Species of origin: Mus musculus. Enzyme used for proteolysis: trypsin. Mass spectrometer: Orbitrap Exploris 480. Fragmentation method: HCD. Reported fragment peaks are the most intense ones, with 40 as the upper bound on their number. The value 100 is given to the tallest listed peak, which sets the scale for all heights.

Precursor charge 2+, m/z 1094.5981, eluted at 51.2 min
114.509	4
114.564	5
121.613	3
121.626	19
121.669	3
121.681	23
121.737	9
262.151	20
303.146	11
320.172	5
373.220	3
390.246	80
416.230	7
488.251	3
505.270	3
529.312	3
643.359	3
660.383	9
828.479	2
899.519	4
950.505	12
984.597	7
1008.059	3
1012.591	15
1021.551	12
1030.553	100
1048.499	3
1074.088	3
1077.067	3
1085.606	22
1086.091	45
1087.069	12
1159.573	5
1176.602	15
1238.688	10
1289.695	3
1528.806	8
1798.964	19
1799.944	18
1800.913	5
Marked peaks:
ion	m/z
y3 +SRK	390.246
y4 +D	505.270
y8	950.505
y10 +PE	1176.602
y11 +I	1289.695
y14 +PAA	1528.806
b2 +YR	320.172
b5 +ILN	660.383
b7 +PA	828.479
b8 +A	899.519
b9 +I	1012.591
b11 +PE	1238.688
b16	1798.964
b18++ +SR	1021.551
y3-NH3	373.220
y4-NH3	488.251
y10-NH3	1159.573
b2-NH3	303.146
b3-NH3	416.230
b4-NH3	529.312
b5-NH3	643.359
a9	984.597
parent-H2O++	1085.606
parent-NH3++	1086.091
Candidate sequences: {"YRILNPAAIPEGQFIDSRK": 0.99}
Modified residues: none; Formula: C99H158N28O28; Calculated mass: 2187.1800 Da; Share of listed intensity explained: 57%; Bond coverage: 9 of 18; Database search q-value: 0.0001; Measured neutral mass: 2187.182 Da; Order taken from the database: Y1-R2, I3-N5, P6-A7, P10-E11, G12-I15, S17-R18